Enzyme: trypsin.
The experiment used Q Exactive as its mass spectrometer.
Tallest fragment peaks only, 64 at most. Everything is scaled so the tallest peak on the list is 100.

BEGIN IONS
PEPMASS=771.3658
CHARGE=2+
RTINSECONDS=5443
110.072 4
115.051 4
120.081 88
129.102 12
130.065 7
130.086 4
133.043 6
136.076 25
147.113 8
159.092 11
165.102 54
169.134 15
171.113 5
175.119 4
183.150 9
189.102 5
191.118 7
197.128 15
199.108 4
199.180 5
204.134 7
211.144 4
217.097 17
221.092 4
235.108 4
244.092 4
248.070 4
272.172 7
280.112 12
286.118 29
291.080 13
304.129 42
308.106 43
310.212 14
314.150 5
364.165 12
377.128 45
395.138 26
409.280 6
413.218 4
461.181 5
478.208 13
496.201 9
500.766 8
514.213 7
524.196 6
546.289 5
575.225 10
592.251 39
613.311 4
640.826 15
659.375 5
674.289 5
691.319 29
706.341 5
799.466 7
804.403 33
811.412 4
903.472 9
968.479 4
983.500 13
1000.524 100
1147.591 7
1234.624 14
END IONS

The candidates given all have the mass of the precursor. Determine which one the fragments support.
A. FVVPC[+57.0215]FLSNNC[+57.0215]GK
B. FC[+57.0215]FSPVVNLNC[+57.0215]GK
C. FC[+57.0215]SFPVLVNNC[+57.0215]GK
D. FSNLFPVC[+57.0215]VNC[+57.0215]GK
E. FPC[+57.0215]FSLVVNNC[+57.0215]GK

C, which is FC[+57.0215]SFPVLVNNC[+57.0215]GK. b and y ions matched in the spectrum: 5 for A, 10 for B, 14 for C, 5 for D and 7 for E.

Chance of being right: 99%
Explained peaks: {"y1": 147.113, "y2": 204.134, "y3": 364.165, "y4": 478.208, "y5": 592.251, "y6": 691.319, "y7": 804.403, "y8": 903.472, "y9": 1000.524, "y9(2+)": 500.766, "y10": 1147.591, "y11": 1234.624, "b2": 308.106, "b3": 395.138, "y1-H2O": 129.102, "y1-NH3": 130.086, "y4-NH3": 461.181, "y5-NH3": 575.225, "y6-NH3": 674.289, "y9-NH3": 983.500, "b3-H2O": 377.128, "b4-H2O": 524.196, "a2": 280.112, "internal PV-CO": 169.134, "internal PV": 197.128, "internal SF-H2O": 217.097, "internal SF": 235.108, "internal C[+57.0215]S": 248.070, "internal PVL": 310.212, "internal PVLV": 409.280, "imm(F)": 120.081, "imm(C(cam))": 133.043}